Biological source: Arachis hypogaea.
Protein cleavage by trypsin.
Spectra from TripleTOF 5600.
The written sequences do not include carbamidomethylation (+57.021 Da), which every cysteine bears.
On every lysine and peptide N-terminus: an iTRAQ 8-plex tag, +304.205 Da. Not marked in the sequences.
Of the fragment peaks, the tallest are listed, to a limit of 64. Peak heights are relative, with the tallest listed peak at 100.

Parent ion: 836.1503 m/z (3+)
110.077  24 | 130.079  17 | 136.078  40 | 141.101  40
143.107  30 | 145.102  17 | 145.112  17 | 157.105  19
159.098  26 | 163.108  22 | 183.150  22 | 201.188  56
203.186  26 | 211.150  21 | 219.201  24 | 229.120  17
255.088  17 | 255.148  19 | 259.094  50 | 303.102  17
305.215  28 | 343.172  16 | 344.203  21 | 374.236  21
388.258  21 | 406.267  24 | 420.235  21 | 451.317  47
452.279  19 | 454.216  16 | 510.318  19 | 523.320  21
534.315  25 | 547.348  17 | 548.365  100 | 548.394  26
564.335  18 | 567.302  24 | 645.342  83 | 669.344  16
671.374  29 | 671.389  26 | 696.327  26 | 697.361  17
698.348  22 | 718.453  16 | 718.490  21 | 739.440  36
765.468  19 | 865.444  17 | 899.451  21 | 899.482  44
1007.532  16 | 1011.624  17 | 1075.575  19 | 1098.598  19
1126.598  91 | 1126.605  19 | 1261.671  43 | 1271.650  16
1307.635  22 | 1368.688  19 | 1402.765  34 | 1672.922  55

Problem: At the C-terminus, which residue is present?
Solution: Lysine, K.

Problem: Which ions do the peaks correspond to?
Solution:
ion	m/z
y1 +K	451.317
y2 +P	548.365
y4 +GL	718.490
b1 +T	406.267
b2 +Q	534.315
b3 +H	671.374
b5 +LD	899.482
b7 +LN	1126.605
b8++ +Y	645.342
b9 +L	1402.765
y11-NH3++	739.440
b8-H2O	1271.650
imm(Y)	136.078

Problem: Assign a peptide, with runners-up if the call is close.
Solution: TQHLDLNYLLSSVGLPK (0.99)

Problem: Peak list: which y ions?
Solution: y1, y2 and y4.

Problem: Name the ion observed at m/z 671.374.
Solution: m/z 671.374, ion b3, the first 3 residues (TQH), charge 1+.

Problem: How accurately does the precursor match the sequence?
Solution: From the calculated m/z, 836.1545, an error of -5.0 ppm follows.

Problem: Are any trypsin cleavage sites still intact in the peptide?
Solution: It has none.